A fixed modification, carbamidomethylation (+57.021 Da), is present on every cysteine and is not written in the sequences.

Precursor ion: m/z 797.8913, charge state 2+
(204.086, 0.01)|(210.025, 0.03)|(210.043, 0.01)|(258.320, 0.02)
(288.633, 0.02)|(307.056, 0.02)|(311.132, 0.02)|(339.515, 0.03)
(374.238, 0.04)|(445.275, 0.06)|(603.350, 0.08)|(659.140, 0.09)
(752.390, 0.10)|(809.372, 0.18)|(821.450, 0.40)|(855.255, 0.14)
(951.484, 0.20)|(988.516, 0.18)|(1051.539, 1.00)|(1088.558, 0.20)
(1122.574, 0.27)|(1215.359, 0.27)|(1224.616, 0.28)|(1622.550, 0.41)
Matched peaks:
374.238: y4
445.275: y5
603.350: y7
821.450: y9
1051.539: y11
1122.574: y12
Candidate: GAGDATATEFASAAGVAK, 90%
Molecular formula: C67H107N19O26
Mass error: +2.9 ppm
Bonds covered: 6 of 17
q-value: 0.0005
From protein: Transketolase (tktA, A0AAI8ZIN5)
Protein's organism: Clavibacter nebraskensis
Measured neutral mass: 1593.768 Da

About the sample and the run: Taxonomy: Clavibacter nebraskensis NCPPB 2581. Experimental condition: material: bacterial secretome; strain: DOAB232 (weakly aggressive); medium: tomato xylem sap (non-host). Cleaved with trypsin. What were the spectra measured on? Q Exactive.